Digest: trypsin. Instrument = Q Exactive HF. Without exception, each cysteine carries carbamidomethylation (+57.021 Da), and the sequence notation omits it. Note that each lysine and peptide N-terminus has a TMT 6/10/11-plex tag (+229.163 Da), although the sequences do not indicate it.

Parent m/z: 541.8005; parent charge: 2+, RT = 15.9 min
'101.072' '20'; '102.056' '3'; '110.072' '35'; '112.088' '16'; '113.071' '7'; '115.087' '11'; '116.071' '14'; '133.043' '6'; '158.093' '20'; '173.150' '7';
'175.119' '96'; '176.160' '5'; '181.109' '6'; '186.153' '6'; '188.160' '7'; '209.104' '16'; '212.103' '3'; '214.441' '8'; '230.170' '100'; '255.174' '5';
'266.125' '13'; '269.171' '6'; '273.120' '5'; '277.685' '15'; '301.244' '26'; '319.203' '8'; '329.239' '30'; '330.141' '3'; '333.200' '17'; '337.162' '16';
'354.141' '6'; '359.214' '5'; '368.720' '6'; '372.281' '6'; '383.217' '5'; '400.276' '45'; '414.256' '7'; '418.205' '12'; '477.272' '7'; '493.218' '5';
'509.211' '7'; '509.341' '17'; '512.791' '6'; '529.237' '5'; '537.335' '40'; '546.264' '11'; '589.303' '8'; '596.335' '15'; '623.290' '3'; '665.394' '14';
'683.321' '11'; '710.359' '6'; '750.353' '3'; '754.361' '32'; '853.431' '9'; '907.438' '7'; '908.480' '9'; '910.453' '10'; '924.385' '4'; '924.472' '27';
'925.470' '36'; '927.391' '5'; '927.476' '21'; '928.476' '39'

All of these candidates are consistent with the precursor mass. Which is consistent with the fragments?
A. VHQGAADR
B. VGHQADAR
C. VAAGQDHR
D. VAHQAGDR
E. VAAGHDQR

D fits best. b and y ions that find a matching peak: 4 for A, 4 for B, 6 for C, 12 for D and 9 for E.

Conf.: very high, 99%
Fragment ions:
- 101.072: imm Q
- 110.072: imm H
- 112.088: imm R-NH3
- 158.093: y1-NH3
- 175.119: y1
- 181.109: int(AH-CO)
- 209.104: int(AH)
- 230.170: tag ion
- 266.125: int(HQ)
- 273.120: y2-NH3
- 301.244: a1
- 329.239: b1
- 330.141: y3-NH3
- 333.200: b4++
- 337.162: int(AHQ)
- 368.720: b5++
- 372.281: a2
- 400.276: b2
- 418.205: y4
- 509.341: a3
- 529.237: y5-NH3
- 537.335: b3
- 546.264: y5
- 665.394: b4
- 683.321: y6
- 754.361: y7
- 908.480: b7